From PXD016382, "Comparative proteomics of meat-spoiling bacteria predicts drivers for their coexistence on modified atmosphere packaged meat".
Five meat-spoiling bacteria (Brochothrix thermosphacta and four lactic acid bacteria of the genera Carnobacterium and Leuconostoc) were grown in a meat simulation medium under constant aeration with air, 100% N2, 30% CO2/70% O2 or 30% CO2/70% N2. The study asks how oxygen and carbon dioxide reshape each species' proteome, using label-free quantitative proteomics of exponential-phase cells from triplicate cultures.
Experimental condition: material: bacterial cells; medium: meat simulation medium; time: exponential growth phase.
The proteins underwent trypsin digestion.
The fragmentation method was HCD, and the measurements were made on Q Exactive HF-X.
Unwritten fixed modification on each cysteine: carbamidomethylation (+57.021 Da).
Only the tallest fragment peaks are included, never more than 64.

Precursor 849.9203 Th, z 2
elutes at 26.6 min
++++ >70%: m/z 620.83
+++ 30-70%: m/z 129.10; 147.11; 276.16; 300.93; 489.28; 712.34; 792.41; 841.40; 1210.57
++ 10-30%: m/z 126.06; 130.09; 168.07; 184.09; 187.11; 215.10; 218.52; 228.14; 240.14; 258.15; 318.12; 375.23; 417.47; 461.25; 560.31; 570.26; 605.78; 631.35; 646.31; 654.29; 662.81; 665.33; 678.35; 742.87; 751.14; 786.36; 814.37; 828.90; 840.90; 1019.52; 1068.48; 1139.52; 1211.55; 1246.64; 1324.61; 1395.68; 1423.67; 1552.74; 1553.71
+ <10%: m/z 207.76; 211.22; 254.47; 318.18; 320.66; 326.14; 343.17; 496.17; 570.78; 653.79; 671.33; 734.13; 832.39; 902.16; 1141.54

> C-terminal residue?
Lysine, i.e. K.

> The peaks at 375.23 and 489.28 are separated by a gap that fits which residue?
Peak-to-peak difference 114.05; matches asparagine (N), residue mass 114.04.

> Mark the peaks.
129.10	y1-H2O
130.09	y1-NH3
147.11	y1
187.11	a2
215.10	b2
258.15	y2-H2O
276.16	y2
326.14	b3-H2O
375.23	y3
489.28	y4
560.31	y5
570.26	b11²⁺
605.78	b12²⁺
620.83	y12²⁺
631.35	y6
653.79	b13-H2O²⁺
654.29	b13-NH3²⁺
662.81	b13²⁺
678.35	y13²⁺
712.34	b14²⁺
742.87	y14²⁺
786.36	b7
792.41	y15²⁺
840.90	parent-H2O²⁺
841.40	parent-NH3²⁺
1068.48	b10
1139.52	b11
1210.57	b12
1324.61	b13
1395.68	a14
1423.67	b14

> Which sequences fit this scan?
DVEDGNRGPQAANVEK
Est. probability: 0.99

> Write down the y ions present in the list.
y1, y2, y3, y4, y5, y6, y12, y13, y14 and y15.